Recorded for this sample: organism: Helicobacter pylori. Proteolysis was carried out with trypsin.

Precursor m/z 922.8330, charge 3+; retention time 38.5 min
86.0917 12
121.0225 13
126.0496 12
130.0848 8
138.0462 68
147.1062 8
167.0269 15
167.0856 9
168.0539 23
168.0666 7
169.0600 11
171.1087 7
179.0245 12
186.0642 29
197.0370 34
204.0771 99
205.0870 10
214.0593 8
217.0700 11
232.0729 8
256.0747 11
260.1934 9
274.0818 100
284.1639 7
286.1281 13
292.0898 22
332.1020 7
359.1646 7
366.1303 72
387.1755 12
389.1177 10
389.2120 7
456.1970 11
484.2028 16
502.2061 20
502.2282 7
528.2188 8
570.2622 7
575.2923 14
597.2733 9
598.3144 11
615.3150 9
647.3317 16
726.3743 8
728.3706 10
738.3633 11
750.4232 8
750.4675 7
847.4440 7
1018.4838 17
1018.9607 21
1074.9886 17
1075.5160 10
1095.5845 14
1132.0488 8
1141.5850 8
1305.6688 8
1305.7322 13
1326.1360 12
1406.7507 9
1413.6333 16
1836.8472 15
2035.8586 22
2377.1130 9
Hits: {"SPPLLLEIANPSQTPITFSLSGGIADK": "60%", "something unlisted": "40%"}
Explained peaks:
86.0917 12 unknown
121.0225 13 unknown
126.0496 12 unknown
130.0848 8 y1-NH3
138.0462 68 unknown
147.1062 8 unknown
167.0269 15 unknown
167.0856 9 unknown
168.0539 23 unknown
168.0666 7 unknown
169.0600 11 unknown
171.1087 7 unknown
179.0245 12 unknown
186.0642 29 unknown
197.0370 34 unknown
204.0771 99 unknown
205.0870 10 unknown
214.0593 8 unknown
217.0700 11 unknown
232.0729 8 unknown
256.0747 11 unknown
260.1934 9 unknown
274.0818 100 unknown
284.1639 7 unknown
286.1281 13 unknown
292.0898 22 unknown
332.1020 7 unknown
359.1646 7 unknown
366.1303 72 unknown
387.1755 12 unknown
389.1177 10 unknown
389.2120 7 unknown
456.1970 11 unknown
484.2028 16 unknown
502.2061 20 unknown
502.2282 7 unknown
528.2188 8 unknown
570.2622 7 unknown
575.2923 14 unknown
597.2733 9 unknown
598.3144 11 unknown
615.3150 9 unknown
647.3317 16 y7
726.3743 8 unknown
728.3706 10 unknown
738.3633 11 unknown
750.4232 8 unknown
750.4675 7 unknown
847.4440 7 y9
1018.4838 17 unknown
1018.9607 21 unknown
1074.9886 17 unknown
1075.5160 10 unknown
1095.5845 14 y11
1132.0488 8 unknown
1141.5850 8 unknown
1305.6688 8 unknown
1305.7322 13 unknown
1326.1360 12 unknown
1406.7507 9 y14
1413.6333 16 unknown
1836.8472 15 unknown
2035.8586 22 unknown
2377.1130 9 unknown